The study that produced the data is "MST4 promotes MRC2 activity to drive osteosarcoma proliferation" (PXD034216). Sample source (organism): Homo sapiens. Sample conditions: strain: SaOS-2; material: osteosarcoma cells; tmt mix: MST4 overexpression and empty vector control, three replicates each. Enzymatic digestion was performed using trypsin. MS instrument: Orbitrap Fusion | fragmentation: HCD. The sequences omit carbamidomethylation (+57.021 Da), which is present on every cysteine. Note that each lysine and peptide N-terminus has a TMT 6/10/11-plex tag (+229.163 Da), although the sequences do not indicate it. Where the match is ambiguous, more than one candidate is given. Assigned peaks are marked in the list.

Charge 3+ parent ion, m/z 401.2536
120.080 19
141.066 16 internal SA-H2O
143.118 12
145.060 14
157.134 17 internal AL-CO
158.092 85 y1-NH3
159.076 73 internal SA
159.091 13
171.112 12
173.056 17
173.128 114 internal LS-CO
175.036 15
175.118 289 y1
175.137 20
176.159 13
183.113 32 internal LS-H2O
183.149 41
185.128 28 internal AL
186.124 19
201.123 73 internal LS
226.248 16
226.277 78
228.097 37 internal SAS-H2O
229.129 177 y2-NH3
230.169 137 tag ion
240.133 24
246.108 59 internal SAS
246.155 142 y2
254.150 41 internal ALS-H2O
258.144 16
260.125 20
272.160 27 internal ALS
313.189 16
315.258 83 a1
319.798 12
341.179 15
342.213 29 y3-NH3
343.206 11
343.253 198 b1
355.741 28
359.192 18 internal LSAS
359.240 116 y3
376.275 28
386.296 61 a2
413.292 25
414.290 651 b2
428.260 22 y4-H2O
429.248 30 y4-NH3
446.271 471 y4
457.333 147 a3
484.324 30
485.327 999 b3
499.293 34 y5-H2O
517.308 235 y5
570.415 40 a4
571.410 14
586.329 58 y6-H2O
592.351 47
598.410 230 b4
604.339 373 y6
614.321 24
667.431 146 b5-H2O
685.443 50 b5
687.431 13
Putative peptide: LAALSASLAR
Reliability: very high, 99%
Mods: only the fixed ones
Molecular formula: C50[13C]4H97N14[15N]O15
Explained intensity: 90%
Bond coverage: 9 of 9
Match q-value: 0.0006
From protein: Pescadillo homolog (PES1, O00541)
Protein's organism: Homo sapiens
Precursor neutral mass: 1200.739 Da